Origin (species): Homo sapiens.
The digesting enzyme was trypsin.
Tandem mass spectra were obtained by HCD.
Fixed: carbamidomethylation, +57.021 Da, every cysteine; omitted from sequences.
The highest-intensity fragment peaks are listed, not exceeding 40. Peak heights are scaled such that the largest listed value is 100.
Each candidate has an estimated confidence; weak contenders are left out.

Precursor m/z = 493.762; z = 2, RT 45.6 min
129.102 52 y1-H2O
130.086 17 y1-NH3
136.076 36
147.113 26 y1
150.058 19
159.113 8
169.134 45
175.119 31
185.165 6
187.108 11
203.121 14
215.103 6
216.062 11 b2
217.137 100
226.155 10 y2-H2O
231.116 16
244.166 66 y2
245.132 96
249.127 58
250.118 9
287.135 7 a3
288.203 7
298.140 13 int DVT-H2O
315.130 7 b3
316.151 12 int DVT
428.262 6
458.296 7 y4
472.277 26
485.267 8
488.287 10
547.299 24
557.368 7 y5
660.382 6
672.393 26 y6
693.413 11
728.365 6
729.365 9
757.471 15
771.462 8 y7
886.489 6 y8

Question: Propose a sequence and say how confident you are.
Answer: (carb)-GDVDVTLPK (almost certain)

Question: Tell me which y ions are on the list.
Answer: y1, y2, y4, y5, y6, y7 and y8.

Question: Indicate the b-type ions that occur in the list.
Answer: b2 and b3.